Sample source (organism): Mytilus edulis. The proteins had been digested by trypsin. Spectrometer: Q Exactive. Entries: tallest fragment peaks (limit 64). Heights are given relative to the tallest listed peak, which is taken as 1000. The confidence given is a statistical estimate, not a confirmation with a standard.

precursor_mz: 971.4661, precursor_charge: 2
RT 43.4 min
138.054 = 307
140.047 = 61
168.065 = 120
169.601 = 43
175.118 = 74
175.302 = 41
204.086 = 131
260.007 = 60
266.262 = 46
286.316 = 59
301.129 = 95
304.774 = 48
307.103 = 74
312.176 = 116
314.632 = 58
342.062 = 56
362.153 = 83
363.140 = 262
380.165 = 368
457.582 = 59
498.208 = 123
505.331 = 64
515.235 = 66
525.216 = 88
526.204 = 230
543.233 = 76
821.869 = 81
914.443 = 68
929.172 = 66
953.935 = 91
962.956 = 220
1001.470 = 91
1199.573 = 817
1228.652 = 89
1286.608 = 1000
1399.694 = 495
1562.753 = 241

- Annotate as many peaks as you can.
  y1 +R at 175.118, y2 +H at 312.176, y7 at 914.443, y8 +S at 1001.470, y10 +PT at 1199.573, y11 +S at 1286.608, y12 +I at 1399.694, y13 +Y at 1562.753, b3 +QNH at 380.165, b4 +Y at 543.233, b3-H2O at 362.153, b3-NH3 at 363.140, b4-H2O at 525.216, b4-NH3 at 526.204, a4 at 515.235, internal-HY at 301.129

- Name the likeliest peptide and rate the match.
    QNHYISPTSPVNYEHR (confidence 0.99)